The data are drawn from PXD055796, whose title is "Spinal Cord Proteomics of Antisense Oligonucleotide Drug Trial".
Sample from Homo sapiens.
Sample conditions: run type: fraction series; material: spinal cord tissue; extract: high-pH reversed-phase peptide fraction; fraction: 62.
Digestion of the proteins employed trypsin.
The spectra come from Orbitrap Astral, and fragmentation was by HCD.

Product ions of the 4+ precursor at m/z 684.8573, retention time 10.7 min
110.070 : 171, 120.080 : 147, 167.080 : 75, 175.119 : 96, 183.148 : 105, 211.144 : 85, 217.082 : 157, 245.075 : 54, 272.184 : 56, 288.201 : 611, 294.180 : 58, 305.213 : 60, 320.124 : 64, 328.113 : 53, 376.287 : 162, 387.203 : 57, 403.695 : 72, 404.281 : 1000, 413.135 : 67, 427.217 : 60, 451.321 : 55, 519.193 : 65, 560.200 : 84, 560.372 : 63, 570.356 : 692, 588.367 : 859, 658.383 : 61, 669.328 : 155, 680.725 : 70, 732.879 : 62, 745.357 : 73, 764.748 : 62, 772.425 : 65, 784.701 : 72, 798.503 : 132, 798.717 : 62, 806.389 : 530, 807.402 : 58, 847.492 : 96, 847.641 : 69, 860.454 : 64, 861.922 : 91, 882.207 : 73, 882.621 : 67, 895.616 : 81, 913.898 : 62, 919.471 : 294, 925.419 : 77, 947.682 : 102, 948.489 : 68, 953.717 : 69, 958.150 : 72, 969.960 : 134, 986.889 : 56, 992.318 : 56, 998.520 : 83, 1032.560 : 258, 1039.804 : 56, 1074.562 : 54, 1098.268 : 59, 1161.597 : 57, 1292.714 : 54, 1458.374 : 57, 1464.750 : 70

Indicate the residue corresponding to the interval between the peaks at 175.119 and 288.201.
Measured gap 113.082 versus residue mass 113.084: a match to leucine or isoleucine (L/I).

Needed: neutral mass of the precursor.
First m/z − 1.00728, then × 4: 2735.400 Da.

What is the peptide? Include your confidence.
[+304.2071]-VPSPLTDEEGDFILIHHEDLR - confident

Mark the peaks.
404.281,b_1
588.367,b_3
570.356,b_3-H2O
288.201,y_2
806.389,y_6
919.471,y_7
1032.560,y_8
110.070,imm. H
376.287,a_1
217.082,TD internal
669.328,y_5
120.080,imm. F
969.960,y_16++
798.503,b_5
183.148,PL-CO internal
175.119,y_1
861.922,y_14++
211.144,PL internal
403.695,y_6++
1464.750,y_12
519.193,HHED internal
320.124,GDF internal
560.372,a_3
732.879,y_12++
427.217,PLTD internal
305.213,whole tag
245.075,DE internal
1292.714,y_10

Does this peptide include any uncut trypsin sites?
Zero.

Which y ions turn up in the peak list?
y1, y2, y5, y6, y7, y8, y10, y12, y14 and y16.